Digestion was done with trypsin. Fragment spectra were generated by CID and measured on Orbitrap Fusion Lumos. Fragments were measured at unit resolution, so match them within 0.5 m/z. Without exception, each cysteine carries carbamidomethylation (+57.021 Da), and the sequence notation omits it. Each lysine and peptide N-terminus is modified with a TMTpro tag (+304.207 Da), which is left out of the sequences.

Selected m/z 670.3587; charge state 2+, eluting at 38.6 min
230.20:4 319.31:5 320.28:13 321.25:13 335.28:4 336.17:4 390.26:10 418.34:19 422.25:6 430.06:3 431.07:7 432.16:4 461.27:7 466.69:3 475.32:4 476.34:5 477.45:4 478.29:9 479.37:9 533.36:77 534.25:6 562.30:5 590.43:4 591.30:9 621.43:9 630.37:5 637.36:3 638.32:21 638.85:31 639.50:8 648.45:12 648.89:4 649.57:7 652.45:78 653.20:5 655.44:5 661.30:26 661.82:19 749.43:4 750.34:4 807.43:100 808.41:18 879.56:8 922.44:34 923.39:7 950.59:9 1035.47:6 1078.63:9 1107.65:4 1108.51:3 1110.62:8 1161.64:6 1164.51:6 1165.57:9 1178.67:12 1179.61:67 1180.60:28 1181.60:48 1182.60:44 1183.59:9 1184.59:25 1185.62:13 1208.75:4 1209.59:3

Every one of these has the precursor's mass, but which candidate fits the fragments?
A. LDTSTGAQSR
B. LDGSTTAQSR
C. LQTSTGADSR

B
Matching the b and y ions to the spectrum gives 10 for A, 13 for B and 5 for C.

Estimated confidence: firm, 99%
Assignments: 390.26 [y3] | 418.34 [b1] | 461.27 [y4] | 533.36 [b2] | 534.25 [b2 isotope] | 590.43 [b3] | 661.30 [prec-H2O++] | 750.34 [y7] | 807.43 [y8] | 808.41 [y8 isotope] | 879.56 [b6] | 922.44 [y9] | 923.39 [y9 isotope] | 950.59 [b7] | 1078.63 [b8] | 1165.57 [b9]